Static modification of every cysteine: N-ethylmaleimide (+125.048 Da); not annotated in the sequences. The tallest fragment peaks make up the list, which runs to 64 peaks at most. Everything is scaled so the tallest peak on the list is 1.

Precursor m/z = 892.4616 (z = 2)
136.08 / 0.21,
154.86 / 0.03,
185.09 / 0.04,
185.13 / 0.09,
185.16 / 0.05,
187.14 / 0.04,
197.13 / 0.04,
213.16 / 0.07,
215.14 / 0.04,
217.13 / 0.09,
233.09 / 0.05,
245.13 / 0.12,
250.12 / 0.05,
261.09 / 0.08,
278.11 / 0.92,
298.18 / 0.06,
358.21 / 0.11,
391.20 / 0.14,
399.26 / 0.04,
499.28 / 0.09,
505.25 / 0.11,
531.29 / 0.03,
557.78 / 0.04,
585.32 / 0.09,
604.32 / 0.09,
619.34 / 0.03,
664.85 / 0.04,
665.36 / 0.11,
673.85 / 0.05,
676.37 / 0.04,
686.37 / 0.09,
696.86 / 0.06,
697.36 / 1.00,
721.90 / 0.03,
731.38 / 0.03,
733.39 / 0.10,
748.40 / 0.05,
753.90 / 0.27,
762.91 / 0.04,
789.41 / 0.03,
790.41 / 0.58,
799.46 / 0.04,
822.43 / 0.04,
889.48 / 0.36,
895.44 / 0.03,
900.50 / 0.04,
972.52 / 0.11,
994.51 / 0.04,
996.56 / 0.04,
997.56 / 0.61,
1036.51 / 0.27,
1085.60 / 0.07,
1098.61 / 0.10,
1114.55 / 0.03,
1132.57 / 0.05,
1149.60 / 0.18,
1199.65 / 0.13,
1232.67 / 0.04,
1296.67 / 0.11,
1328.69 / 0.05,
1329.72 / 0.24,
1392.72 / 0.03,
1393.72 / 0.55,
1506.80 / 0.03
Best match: YNLPFLM[Oxidation]VGGGGYTIR[Label:13C(6)15N(4)]
Estimated confidence: secure
Calculated mass: 1782.9002 Da
Share of listed intensity explained: 77%
Measured neutral mass: 1782.909 Da
Order not fixed by the main ion series: Y1-N2, G12-Y13, T14-I15
What each peak is:
Imm-Y 136.08
y1 185.13
int. TI-CO 187.14
int. TI-H2O 197.13
int. TI 215.14
int. PF-CO 217.13
int. PF 245.13
a2 250.12
b2-NH3 261.09
b2 278.11
int. LPF 358.21
b3 391.20
y3 399.26
int. PFLM[Oxidation] 505.25
int. PFLM[Oxidation]V 604.32
y5 619.34
y13-CH4SO++ 665.36
y6 676.37
y13++ 697.36
y14-CH4SO++ 721.90
b6-NH3 731.38
y7 733.39
b6 748.40
y14++ 753.90
y8 790.41
y9 889.48
b7 895.44
y10-CH4SO 972.52
b8 994.51
y10 1036.51
y11-CH4SO 1085.60
y11-NH3 1132.57
y11 1149.60
y12-CH4SO 1232.67
y12 1296.67
y13-CH4SO 1329.72
y13 1393.72
y14 1506.80

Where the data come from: Taxon: Drosophila melanogaster. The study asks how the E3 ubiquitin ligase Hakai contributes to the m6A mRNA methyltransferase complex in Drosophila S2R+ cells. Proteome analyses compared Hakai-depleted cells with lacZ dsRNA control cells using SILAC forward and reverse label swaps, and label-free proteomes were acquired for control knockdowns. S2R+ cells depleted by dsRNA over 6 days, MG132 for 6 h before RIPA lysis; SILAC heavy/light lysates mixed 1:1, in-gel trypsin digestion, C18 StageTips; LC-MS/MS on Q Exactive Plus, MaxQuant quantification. Recorded for this sample: strain: S2R+; material: cells; silac mix: Hakai knockdown (heavy) vs lacZ control knockdown (light), forward. Digestion protease: trypsin. Spectra from Q Exactive Plus, fragmentation method HCD.